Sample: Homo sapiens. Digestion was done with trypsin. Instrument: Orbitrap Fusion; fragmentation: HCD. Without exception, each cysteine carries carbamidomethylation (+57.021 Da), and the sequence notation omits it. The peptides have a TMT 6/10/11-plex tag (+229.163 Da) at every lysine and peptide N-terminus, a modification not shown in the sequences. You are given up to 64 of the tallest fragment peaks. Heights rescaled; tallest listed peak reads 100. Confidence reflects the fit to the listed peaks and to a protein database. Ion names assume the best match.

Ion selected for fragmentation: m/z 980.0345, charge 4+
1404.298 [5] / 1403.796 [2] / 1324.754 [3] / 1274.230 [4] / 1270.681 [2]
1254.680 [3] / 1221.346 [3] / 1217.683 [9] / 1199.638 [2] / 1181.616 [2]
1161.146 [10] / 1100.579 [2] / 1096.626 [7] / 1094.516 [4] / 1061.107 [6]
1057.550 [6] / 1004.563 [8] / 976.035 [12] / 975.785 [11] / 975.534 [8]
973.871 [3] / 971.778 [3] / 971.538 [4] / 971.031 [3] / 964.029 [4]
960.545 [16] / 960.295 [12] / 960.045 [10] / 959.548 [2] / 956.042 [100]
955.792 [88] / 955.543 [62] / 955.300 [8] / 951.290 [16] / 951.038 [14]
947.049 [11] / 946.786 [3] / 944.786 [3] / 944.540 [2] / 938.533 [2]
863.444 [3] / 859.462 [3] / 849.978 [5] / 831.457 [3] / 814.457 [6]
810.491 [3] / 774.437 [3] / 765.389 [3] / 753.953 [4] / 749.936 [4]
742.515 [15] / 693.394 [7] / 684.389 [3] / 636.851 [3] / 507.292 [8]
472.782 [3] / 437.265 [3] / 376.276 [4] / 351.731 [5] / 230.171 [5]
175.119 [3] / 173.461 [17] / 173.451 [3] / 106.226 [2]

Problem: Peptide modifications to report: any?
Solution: Yes. What should be reported: phosphorylation on S6.

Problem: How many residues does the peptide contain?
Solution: The peptide is 29 residues long.

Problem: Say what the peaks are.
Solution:
* 175.119 = y1
* 230.171 = whole tag
* 351.731 = b2(2+)
* 437.265 = b4(2+)
* 472.782 = b5(2+)
* 507.292 = b6-H3PO4(2+)
* 636.851 = b9-H3PO4(2+)
* 693.394 = b10-H3PO4(2+)
* 742.515 = y4
* 749.936 = b11-H3PO4(2+)
* 753.953 = y11(2+)
* 774.437 = y18(3+)
* 810.491 = y12(2+)
* 814.457 = b12-H3PO4(2+)
* 849.978 = b13-H3PO4(2+)
* 863.444 = b12(2+)
* 938.533 = y14-NH3(2+)
* 947.049 = y14(2+)
* 955.543 = prec-H3PO4(4+)
* 955.792 = prec-H3PO4(4+) isotope
* 956.042 = prec-H3PO4(4+) 2nd isotope
* 964.029 = b15-H3PO4(2+)
* 975.534 = prec-H2O(4+)
* 975.785 = prec-NH3(4+)
* 976.035 = prec-NH3(4+) isotope
* 1004.563 = y15(2+)
* 1061.107 = y16(2+)
* 1096.626 = y17(2+)
* 1100.579 = b17-H3PO4(2+)
* 1161.146 = y18(2+)
* 1217.683 = y19(2+)
* 1274.230 = y20(2+)
* 1324.754 = y21(2+)
* 1403.796 = y23(2+)
* 1404.298 = y23(2+) isotope

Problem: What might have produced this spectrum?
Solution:
1. KDGNAS(+79.97)GTTLLEALDCILPPTRPTDKPLR (prob. 98%)

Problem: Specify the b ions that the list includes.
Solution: b2, b4, b5 and b12.

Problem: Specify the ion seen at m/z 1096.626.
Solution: That's y17(2+) at m/z 1096.626, in other words the last 17 residues (ALDCILPPTRPTDKPLR), charge 2+.

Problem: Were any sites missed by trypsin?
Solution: Count: 1. Location: after K1.

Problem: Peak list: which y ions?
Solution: y1, y4, y11, y12, y14, y15, y16, y17, y18, y19, y20, y21 and y23.